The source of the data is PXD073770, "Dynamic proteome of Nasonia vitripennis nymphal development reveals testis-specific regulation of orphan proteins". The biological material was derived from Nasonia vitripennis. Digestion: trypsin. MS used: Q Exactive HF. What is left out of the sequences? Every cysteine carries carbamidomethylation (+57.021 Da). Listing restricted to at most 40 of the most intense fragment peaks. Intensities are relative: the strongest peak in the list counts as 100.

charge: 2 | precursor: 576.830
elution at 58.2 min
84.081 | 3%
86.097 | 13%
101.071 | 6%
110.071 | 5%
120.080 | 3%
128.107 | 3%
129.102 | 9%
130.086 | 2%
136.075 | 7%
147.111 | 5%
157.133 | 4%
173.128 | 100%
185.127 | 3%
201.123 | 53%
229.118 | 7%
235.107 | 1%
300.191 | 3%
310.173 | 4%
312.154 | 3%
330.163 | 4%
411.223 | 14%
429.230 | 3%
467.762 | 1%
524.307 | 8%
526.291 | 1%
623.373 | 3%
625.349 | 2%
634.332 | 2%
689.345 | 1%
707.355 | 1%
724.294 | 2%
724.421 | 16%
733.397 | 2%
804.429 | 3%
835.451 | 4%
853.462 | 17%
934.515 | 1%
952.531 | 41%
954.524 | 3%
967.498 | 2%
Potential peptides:
#1 TVVETVLTYK (99%)
PTMs: none; Cleavages seen: 8 of 9; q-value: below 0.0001; Source protein: Apolipophorins (100120378, A0A7M7G5E8); Location: 254-263; Taxon: Nasonia vitripennis; Observed mass: 1151.645 Da; Residues the ladder does not order: T1-V2
Interpreted peaks: y1 147.111, y2 310.173, y3 411.223, y4 524.307, y5 623.373, y6 724.421, y7 853.462, y8 952.531, b2 201.123, b3 300.191, b4 429.230, y1-H2O 129.102, y1-NH3 130.086, y7-H2O 835.451, y8-H2O 934.515, y8-H2O²⁺ 467.762, a2 173.128, VE internal 229.118, VET-H2O internal 312.154, VET internal 330.163, immonium K-NH3 84.081, immonium L/I 86.097, immonium Y 136.075